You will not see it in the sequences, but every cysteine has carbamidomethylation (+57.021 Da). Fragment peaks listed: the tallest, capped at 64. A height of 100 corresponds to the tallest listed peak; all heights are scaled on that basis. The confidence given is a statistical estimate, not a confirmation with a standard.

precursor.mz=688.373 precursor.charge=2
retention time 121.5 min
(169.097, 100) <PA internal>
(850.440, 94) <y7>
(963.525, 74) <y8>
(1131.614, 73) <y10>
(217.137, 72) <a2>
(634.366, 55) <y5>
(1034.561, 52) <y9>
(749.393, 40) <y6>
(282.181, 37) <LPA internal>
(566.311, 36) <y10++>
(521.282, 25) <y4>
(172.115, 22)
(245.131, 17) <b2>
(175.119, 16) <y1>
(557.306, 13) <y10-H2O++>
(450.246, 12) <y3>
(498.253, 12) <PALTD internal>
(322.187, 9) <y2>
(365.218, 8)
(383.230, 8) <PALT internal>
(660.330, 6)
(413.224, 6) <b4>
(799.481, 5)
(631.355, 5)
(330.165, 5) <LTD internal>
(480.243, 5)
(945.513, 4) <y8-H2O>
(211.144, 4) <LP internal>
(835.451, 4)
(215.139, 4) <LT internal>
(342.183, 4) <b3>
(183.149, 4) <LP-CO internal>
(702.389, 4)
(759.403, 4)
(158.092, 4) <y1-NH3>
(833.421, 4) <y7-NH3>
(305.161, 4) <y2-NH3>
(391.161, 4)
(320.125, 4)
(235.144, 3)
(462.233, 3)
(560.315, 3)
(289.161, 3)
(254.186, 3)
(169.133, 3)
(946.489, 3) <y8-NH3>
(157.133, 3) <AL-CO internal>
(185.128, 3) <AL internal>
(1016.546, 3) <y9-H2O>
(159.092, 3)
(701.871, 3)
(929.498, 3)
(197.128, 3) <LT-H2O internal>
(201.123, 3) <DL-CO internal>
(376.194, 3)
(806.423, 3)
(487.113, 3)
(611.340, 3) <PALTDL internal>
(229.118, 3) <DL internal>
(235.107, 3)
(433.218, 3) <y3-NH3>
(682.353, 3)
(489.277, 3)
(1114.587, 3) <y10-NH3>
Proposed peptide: MLPALTDLAQFR
Est. probability: 99%
Modified residues: none
Molecular formula: C62H102N16O17S
Intensity explained: 88%
Bonds covered: 10 of 11
From protein: Nicotinate-nucleotide--dimethylbenzimidazole phosphoribosyltransferase (cobT, Q5LTJ1)
Position in protein: 1-12
Observed mass: 1374.731 Da
Order taken from the database: M1-L2

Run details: Organisms in this study: Alteromonas macleodii and Ruegeria pomeroyi DSS-3. Recorded for this sample: strain: DSS-3; material: cells; medium: acetate. Protease used: trypsin. The instrument in this experiment was Orbitrap Fusion.